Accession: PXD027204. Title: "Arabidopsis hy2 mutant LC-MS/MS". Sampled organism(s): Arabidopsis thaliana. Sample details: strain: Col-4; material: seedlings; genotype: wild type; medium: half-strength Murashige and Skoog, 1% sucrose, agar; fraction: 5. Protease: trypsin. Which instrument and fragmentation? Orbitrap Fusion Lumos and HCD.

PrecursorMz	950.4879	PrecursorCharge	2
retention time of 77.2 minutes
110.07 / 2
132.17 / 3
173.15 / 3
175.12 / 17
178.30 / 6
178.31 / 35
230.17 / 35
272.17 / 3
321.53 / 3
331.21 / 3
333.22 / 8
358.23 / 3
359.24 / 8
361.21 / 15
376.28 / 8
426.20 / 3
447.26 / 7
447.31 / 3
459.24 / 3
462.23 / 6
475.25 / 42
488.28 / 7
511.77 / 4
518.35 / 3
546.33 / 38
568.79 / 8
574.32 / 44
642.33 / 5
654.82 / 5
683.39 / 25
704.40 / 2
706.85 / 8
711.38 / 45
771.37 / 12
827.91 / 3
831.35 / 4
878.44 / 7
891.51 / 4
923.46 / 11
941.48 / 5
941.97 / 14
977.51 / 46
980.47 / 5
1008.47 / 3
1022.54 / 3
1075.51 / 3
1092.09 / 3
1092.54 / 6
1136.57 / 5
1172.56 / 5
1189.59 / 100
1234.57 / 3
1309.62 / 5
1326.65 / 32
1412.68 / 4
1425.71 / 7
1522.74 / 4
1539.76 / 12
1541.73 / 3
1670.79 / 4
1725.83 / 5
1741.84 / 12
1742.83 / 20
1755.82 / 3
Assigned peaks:
175.12  y(1)
359.24  y(3)
488.28  y(4)
878.44  y(7)
977.51  y(8)
1092.54  y(9)
1189.59  y(10)
1326.65  y(11)
1425.71  y(12)
1539.76  y(13)
361.21  b(1)
475.25  b(2)
574.32  b(3)
711.38  b(4)
923.46  b(6)
1022.54  b(7)
511.77  b(7)^2
1136.57  b(8)
568.79  b(8)^2
642.33  b(9)^2
1412.68  b(10)
706.85  b(10)^2
1541.73  b(11)
771.37  b(11)^2
827.91  b(12)^2
1075.51  y(9)-NH3
1172.56  y(10)-NH3
1309.62  y(11)-NH3
654.82  y(11)-H2O^2
1522.74  y(13)-NH3
333.22  a(1)
447.26  a(2)
546.33  a(3)
683.39  a(4)
941.48  precursor-H2O^2
941.97  precursor-NH3^2
426.20  internal PDVN
110.07  imm H
230.17  cleaved tag
Peptide: [+229.1629]-MNVHPDVNFEELAR
Conf.: high, 99%
Chemical formula: C80[13C]4H131N22[15N]O25S | Calculated monoisotopic mass: 1898.9512 Da | Precursor error: +5.3 ppm | Cleavages seen: 13 of 13 | Stretches of unproven order: none